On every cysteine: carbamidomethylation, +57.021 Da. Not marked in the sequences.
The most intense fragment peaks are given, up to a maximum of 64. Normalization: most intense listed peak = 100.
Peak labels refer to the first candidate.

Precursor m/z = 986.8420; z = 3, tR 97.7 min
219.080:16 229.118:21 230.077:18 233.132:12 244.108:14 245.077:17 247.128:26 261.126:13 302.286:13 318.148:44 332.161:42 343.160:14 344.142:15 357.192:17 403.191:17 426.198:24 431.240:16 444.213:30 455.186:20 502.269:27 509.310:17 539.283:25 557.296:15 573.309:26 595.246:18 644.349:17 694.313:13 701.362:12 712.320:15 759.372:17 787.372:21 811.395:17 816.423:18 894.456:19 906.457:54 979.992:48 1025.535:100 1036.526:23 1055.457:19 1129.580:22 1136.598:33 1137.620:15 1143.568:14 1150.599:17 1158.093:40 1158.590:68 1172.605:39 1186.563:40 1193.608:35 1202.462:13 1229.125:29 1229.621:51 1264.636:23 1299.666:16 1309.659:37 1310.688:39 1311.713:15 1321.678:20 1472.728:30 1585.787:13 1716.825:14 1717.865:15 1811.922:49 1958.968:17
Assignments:
- 444.213: y4
- 557.296: y5 +L
- 1025.535: y10
- 1172.605: y11 +F
- 1309.659: y12 +H
- 1472.728: y13 +Y
- 1585.787: y14 +I
- 1811.922: y16 +PE
- 906.457: y16 2+
- 1958.968: y17 +F
- 979.992: y17 2+
- 1036.526: y18 2+ +I
- 1129.580: y19 2+ +W
- 1158.093: y20 2+ +G
- 1193.608: y21 2+ +A
- 1229.125: y22 2+ +A
- 1264.636: y23 2+ +A
- 318.148: b3 +VAM[Oxidation]
- 431.240: b4 +L
- 502.269: b5 +A
- 573.309: b6 +A
- 644.349: b7 +A
- 701.362: b8 +G
- 539.283: y5-H2O
- 509.310: b6-CH4SO
- 1143.568: b21-NH3 2+
- 219.080: internal-AM[Oxidation]
- 233.132: internal-M[Oxidation]L-CO
- 244.108: internal-GW
- 261.126: internal-M[Oxidation]L
- 332.161: internal-AM[Oxidation]L
- 357.192: internal-GWI
- 787.372: internal-PEIYHF
- 1158.590: y20 2+ iso1
- 1229.621: y22 2+ iso1
Potential peptides:
1. VAM[Oxidation]LAAAGWIFPEIYHFPGNTVLGPDR (secure, 99%)
Modified residues: oxidation on M3
Chemical formula: C139H204N34O36S
Calculated monoisotopic mass: 2957.4898 Da
Precursor error: +4.8 ppm
Share of listed intensity explained: 65%
Bond coverage: 16 of 26
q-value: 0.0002
Protein match: Light harvesting complex protein (LHCP31, D7FUR2)
Position in protein: 106-132
Precursor neutral mass: 2957.504 Da

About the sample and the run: The specimen is from Ectocarpus siliculosus. Sample conditions: strain: Ec32; material: histones from isolated nuclei; extract: acid-extracted histones, SDS-PAGE gel band, protease digest. Digest: trypsin. Acquisition details: instrument Q Exactive HF-X, fragmentation HCD.